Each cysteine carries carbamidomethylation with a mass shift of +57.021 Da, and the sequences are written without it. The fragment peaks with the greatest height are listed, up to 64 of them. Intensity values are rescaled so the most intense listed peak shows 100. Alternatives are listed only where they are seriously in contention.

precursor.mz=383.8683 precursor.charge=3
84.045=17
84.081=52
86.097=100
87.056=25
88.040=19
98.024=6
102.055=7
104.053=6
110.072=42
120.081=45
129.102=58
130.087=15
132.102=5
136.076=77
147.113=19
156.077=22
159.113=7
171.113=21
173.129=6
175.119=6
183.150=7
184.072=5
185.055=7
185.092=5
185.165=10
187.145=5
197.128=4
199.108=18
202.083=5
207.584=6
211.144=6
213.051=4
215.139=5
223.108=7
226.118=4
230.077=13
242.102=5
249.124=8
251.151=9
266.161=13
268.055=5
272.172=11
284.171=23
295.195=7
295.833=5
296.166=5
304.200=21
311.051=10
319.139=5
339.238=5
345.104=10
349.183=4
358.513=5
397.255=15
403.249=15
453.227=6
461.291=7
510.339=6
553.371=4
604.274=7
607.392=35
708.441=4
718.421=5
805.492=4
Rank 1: NDDPTPLIHK (0.99)
Modifications: none
Chemical formula: C50H80N14O17
Theoretical neutral mass: 1148.5826 Da
Precursor mass error: +0.4 ppm
Intensity explained: 54%
Protein: Aerolysin-like C-terminal domain-containing protein (NEMVEDRAFT_v1g244996, A7SFW2)
Location: 293-302
Neutral mass: 1148.583 Da
Stretches of unproven order: N1-D2
Peak assignments: immonium K-NH3 (84.081); immonium L/I (86.097); a(1) (87.056); immonium D (88.040); immonium H (110.072); y(1)-H2O (129.102); y(1)-NH3 (130.087); y(1) (147.113); a(2) (202.083); b(2)-NH3 (213.051); b(2) (230.077); y(2)-H2O (266.161); y(2) (284.171); y(5)²⁺ (304.200); b(3) (345.104); y(3) (397.255); y(7)²⁺ (403.249); y(4) (510.339); y(5) (607.392); y(6) (708.441); y(7) (805.492)

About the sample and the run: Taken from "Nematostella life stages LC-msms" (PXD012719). The analysed material came from Nematostella vectensis. The sample was digested using trypsin. Recorded with HCD fragmentation (instrument: Q Exactive).